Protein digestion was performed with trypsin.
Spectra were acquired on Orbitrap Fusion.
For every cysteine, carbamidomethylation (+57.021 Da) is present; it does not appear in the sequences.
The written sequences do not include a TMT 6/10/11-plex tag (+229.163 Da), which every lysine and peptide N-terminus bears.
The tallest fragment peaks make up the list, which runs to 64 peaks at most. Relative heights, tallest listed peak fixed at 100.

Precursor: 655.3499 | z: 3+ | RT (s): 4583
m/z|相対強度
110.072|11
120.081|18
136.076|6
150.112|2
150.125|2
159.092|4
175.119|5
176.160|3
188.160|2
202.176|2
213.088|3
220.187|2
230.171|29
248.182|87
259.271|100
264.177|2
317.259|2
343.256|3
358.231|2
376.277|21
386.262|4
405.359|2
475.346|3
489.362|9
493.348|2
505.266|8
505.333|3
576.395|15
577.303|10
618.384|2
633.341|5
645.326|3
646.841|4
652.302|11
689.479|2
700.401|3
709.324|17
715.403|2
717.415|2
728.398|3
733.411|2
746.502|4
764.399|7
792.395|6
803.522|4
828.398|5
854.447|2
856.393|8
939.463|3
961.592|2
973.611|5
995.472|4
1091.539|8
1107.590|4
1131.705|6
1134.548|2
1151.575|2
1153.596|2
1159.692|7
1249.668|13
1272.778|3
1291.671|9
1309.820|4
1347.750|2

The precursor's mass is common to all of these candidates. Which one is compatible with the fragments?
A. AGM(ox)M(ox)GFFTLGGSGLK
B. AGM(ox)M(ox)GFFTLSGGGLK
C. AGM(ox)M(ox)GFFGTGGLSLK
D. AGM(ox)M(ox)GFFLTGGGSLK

Choose C, AGM(ox)M(ox)GFFGTGGLSLK.

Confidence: firm
Peak assignments: 120.081 imm(F) | 230.171 cleaved tag | 358.231 b2 | 376.277 y1 | 489.362 y2 | 505.266 b3 | 576.395 y3 | 645.326 b5-CH4SO | 652.302 b4 | 689.479 y4 | 709.324 b5 | 746.502 y5 | 792.395 b6-CH4SO | 803.522 y6 | 828.398 a6 | 856.393 b6 | 939.463 b7-CH4SO | 961.592 y8